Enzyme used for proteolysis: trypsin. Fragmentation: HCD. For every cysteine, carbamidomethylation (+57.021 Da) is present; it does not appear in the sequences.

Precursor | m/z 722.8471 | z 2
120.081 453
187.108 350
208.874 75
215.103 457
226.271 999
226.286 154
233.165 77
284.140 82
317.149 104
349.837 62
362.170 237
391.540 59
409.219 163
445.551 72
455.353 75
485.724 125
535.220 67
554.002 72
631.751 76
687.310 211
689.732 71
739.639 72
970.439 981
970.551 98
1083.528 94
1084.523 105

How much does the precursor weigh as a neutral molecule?
Mass (neutral) 1443.680 Da, computed as (m/z − 1.00728) × 2.

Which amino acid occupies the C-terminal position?
Arginine, written R.

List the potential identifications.
DVFLPWYN[Deamidated]AYR
Assignment confidence: 0.98

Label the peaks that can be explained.
y3 (409.219), y5 (687.310), y7 (970.439), y7++ (485.724), y8 (1083.528), b2 (215.103), b3 (362.170), a2 (187.108), PW internal (284.140), imm(F) (120.081), y8 iso1 (1084.523)

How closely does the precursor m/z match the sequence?
m/z calculated: 722.8484. Resulting error: -1.8 ppm.

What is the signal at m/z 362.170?
Peak m/z 362.170 -> b3: the first 3 residues (DVF), charge 1+.

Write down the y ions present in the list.
y3, y5, y7 and y8.